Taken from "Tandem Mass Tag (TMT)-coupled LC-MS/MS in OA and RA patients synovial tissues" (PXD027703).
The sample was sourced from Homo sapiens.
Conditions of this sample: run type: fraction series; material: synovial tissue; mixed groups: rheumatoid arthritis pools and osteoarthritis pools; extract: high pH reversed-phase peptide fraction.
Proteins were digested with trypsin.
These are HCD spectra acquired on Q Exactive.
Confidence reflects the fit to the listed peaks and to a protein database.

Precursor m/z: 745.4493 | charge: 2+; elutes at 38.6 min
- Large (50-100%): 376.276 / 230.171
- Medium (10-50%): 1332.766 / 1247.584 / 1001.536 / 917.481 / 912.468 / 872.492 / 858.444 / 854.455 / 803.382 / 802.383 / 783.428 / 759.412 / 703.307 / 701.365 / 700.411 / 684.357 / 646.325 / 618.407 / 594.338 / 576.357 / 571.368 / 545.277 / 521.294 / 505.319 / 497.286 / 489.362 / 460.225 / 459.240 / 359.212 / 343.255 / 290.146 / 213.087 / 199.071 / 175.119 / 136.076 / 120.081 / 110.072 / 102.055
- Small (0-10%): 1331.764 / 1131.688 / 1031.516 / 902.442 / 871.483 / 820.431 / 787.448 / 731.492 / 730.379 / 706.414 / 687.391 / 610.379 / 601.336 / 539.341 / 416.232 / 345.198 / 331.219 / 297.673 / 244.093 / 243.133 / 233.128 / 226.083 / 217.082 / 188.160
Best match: (+229.16)-EGETIIELK(+229.16) (0.99)
Mods: a TMT 6/10/11-plex tag on the N-terminus and a TMT 6/10/11-plex tag on K9
Formula: C61[13C]8H118N12[15N]2O21
Precursor error: +2.4 ppm
Explained intensity: 35%
Protein: Leukocyte surface antigen CD47 (CD47, Q08722)
Location: 122-130
Order not shown by the fragments: none
Peaks accounted for:
y_1 376.276
y_2 489.362
y_3 618.407
y_4 731.492
y_8 1131.688
b_1 359.212
b_2 416.232
b_3 545.277
b_4 646.325
b_5 759.412
b_6 872.492
b_7 1001.536
a_1 331.219
immonium E 102.055
whole tag 230.171